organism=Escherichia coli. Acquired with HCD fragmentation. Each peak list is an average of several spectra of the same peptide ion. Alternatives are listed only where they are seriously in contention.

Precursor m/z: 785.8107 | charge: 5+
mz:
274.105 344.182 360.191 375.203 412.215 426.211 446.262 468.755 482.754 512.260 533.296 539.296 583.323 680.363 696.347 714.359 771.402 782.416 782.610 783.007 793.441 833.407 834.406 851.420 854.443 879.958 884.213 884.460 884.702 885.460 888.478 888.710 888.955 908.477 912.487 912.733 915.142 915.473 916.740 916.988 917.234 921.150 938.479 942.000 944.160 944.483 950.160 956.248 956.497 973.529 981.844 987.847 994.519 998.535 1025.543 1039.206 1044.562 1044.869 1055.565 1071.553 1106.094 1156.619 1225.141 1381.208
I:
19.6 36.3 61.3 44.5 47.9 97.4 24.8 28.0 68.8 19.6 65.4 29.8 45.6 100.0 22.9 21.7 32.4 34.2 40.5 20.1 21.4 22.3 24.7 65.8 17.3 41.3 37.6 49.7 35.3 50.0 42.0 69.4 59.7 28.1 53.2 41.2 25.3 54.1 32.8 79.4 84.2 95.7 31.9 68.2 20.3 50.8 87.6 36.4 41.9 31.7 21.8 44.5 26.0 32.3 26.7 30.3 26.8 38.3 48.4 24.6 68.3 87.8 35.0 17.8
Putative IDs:
  NFLHTTHLLSPNTHTTNILLDRYDISNIFSGEIK | near certain
Modifications: none
Elemental formula: C176H274N48O54
Calculated mass: 3924.0170 Da
Backbone bonds with an ion: 20 of 33
Order taken from the database: N1-L3, P11-T13, L20-D21, R22-I25, S26-N27, G31-K34
Marked peaks: y6 = 680.363, b7++ = 426.211, y24+++ = 921.150, y20++ = 1156.619, y25+++ = 950.160, b8++ = 482.754, y19++ = 1106.094, y16++ = 942.000, b7 = 851.420, y5 = 533.296, y15++ = 885.460, y18++ = 1055.565, int(LSPN) = 412.215, b3 = 375.203, y26+++ = 987.847, prec-NH3^5 M+1 = 782.610, b27+++ = 1044.869, y21++ = 1225.141, prec-NH3^5 = 782.416, y13++ = 771.402, y17++ = 998.535, b9++ = 539.296, y27+++ = 1025.543, y9 = 994.519, y4 = 446.262, b6-H2O = 696.347, b7-H2O = 833.407, b6 = 714.359, y7 = 793.441, int(SGE) = 274.105, b4 = 512.260, y24++ = 1381.208